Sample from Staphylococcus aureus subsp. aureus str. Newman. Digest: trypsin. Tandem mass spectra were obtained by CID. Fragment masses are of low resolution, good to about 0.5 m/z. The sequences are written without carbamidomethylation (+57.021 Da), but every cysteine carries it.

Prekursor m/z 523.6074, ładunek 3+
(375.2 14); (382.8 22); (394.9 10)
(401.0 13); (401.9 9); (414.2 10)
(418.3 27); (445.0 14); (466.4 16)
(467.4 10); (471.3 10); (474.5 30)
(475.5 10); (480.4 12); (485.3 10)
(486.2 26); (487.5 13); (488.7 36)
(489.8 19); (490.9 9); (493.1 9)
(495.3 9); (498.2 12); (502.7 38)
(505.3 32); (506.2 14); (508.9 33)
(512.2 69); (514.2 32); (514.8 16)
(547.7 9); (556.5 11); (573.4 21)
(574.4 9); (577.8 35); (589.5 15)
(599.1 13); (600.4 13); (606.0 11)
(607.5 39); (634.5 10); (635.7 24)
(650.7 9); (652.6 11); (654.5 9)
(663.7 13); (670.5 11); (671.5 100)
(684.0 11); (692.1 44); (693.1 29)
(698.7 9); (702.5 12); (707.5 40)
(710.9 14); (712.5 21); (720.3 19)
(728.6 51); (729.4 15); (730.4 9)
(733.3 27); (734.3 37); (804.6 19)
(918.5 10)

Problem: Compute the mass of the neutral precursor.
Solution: Taking the proton mass 1.00728 off the m/z and then multiplying by 3 gives 1567.800 Da.

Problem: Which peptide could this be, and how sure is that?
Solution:
1) LNKDQIKEEMLAH | confident, 99%

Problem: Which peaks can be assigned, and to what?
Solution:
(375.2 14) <?>; (382.8 22) <?>; (394.9 10) <?>
(401.0 13) <?>; (401.9 9) <?>; (414.2 10) <?>
(418.3 27) <?>; (445.0 14) <?>; (466.4 16) <?>
(467.4 10) <?>; (471.3 10) <y4 or b4>; (474.5 30) <?>
(475.5 10) <?>; (480.4 12) <?>; (485.3 10) <b8^2>
(486.2 26) <?>; (487.5 13) <?>; (488.7 36) <?>
(489.8 19) <?>; (490.9 9) <?>; (493.1 9) <?>
(495.3 9) <?>; (498.2 12) <?>; (502.7 38) <?>
(505.3 32) <?>; (506.2 14) <?>; (508.9 33) <?>
(512.2 69) <?>; (514.2 32) <?>; (514.8 16) <?>
(547.7 9) <?>; (556.5 11) <?>; (573.4 21) <?>
(574.4 9) <?>; (577.8 35) <?>; (589.5 15) <?>
(599.1 13) <?>; (600.4 13) <y5>; (606.0 11) <?>
(607.5 39) <y10^2>; (634.5 10) <?>; (635.7 24) <?>
(650.7 9) <?>; (652.6 11) <?>; (654.5 9) <?>
(663.7 13) <?>; (670.5 11) <?>; (671.5 100) <y11^2>
(684.0 11) <?>; (692.1 44) <?>; (693.1 29) <?>
(698.7 9) <?>; (702.5 12) <?>; (707.5 40) <b12^2>
(710.9 14) <?>; (712.5 21) <b6>; (720.3 19) <?>
(728.6 51) <y12^2>; (729.4 15) <?>; (730.4 9) <?>
(733.3 27) <?>; (734.3 37) <?>; (804.6 19) <?>
(918.5 10) <?>